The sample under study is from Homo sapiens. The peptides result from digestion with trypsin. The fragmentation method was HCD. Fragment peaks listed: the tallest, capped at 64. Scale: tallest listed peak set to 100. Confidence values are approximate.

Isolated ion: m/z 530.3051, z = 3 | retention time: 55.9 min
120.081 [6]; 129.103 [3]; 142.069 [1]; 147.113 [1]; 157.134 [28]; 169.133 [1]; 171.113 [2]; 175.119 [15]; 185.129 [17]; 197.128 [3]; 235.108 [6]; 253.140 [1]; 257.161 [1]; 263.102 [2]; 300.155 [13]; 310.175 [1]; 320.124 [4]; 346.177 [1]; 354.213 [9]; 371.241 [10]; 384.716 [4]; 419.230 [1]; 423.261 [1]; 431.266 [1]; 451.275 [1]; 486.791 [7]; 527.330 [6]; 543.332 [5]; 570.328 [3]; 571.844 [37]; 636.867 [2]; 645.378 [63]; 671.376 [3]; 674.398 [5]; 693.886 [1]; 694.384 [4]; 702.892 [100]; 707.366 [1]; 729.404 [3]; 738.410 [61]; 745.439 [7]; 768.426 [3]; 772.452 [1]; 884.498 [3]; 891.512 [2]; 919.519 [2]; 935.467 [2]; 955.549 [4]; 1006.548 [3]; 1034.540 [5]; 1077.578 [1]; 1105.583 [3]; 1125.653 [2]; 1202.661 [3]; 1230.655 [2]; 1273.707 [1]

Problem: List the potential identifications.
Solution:
1. LADFGLARAFGVPVR | 99%

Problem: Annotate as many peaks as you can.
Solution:
120.08: Imm-F
157.13: a2+
169.13: VP-CO internal
171.11: GL internal
175.12: y1+
185.13: b2+
197.13: VP internal
235.11: DF-CO internal
257.16: y2-NH3+
263.10: DF internal
300.16: b3+
320.12: DFG internal
354.21: y3-NH3+
371.24: y3+
451.28: y8++
486.79: y9++
527.33: y5+
543.33: y10++
571.84: y11++
636.87: y12-NH3++
645.38: y12++
674.40: y6+
693.89: y13-H2O++
694.38: y13-NH3++
702.89: y13++
729.40: y14-H2O++
738.41: y14++
745.44: y7+
955.55: y9-NH3+
1125.65: y11-NH3+

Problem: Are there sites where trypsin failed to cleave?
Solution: 1 found, after R8.

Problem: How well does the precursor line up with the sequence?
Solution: The m/z calculates to 530.3035, so the error is +3.1 ppm.